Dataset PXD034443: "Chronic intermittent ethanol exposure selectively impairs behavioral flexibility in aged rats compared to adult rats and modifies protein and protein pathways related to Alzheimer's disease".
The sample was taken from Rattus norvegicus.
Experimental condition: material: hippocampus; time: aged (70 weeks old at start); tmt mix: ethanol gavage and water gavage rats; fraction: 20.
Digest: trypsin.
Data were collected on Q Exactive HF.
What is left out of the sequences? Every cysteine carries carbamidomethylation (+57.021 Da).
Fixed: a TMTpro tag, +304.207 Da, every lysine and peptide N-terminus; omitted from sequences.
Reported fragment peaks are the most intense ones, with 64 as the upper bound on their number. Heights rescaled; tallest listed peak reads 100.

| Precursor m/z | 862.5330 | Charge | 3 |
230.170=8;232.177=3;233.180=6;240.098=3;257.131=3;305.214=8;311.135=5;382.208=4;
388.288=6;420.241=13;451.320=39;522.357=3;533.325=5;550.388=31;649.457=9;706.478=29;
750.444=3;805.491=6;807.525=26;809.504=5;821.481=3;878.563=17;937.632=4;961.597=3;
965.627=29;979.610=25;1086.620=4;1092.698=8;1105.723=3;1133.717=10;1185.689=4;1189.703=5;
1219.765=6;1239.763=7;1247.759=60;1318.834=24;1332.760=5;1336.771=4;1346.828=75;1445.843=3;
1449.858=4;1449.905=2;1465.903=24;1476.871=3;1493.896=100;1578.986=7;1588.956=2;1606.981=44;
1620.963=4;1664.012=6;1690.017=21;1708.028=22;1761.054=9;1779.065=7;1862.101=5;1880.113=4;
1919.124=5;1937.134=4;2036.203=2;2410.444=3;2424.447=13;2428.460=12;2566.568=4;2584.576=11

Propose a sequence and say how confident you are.
DIKPANVFITATGVVK
Conf.: very high
Competing matches: none close

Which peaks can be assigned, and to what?
y1 +K = 451.320; y2 +V = 550.388; y3 +V = 649.457; y4 +G = 706.478; y5 +T = 807.525; y6 +A = 878.563; y7 +T = 979.610; y8 +I = 1092.698; y9 +F = 1239.763; y13 = 1620.963; b1 +D = 420.241; b2 +I = 533.325; b3 +K = 965.627; b5 +PA = 1133.717; b6 +N = 1247.759; b7 +V = 1346.828; b8 +F = 1493.896; b9 +I = 1606.981; b10 +T = 1708.028; b11 +A = 1779.065; b12 +T = 1880.113; b13 +G = 1937.134; b14 +V = 2036.203; y7-H2O = 961.597; b8-NH3 = 1476.871; b10-H2O = 1690.017; b11-H2O = 1761.054; b12-H2O = 1862.101; b13-H2O = 1919.124; a3 = 937.632; a5 = 1105.723; a6 = 1219.765; a7 = 1318.834; a8 = 1465.903; a9 = 1578.986; PANV internal = 382.208; tag ion = 305.214

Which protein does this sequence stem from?
Serine/threonine-protein kinase Nek7 (Nek7, D3ZBE5), residues 161 to 176.